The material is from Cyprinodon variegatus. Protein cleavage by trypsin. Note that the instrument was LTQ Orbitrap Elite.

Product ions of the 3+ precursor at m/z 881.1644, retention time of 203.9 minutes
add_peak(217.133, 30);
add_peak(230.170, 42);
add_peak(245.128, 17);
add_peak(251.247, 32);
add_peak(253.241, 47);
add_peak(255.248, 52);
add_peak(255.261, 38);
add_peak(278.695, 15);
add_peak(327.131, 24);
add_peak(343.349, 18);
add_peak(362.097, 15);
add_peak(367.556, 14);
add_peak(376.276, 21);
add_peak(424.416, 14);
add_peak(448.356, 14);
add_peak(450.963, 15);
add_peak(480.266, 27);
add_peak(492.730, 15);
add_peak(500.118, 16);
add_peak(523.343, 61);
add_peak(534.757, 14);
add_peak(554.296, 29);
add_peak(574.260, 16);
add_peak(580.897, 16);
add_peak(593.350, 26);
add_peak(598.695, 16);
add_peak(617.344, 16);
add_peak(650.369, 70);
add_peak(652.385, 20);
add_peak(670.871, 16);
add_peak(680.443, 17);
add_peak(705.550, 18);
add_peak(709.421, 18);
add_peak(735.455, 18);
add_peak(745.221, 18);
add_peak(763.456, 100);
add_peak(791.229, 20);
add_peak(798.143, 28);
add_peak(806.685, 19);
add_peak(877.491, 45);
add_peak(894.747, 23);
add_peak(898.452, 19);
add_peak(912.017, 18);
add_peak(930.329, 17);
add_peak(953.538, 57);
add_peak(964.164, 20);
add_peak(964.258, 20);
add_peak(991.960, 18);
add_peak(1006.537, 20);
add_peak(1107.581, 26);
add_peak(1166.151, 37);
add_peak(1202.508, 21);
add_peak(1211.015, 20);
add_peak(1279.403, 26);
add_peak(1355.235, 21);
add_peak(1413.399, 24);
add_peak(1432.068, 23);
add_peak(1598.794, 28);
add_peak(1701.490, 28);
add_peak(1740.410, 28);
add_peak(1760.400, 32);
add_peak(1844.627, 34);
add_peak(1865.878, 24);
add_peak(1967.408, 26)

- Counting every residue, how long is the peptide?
  It contains 19 residues.

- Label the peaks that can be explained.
  763.456	b5+
650.369	b4+
523.343	y2+
953.538	y5+
877.491	b6+
230.170	cleaved tag
480.266	b2+
593.350	b3+
1107.581	b8+
376.276	y1+
1006.537	b7+
709.421	y3+
735.455	a5+

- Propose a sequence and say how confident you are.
  [TMT6plex]-YSIGLNETQLGIVAPFWFK[TMT6plex]
How sure: 99%
Other candidates: none in contention

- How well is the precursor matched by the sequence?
  Since the calculated m/z is 881.1647, the error works out to -0.3 ppm.

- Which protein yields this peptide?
  Enoyl-CoA delta isomerase 1, mitochondrial (A0A3Q2DX51), residues 166 to 184.

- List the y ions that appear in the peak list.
  y1, y2, y3 and y5.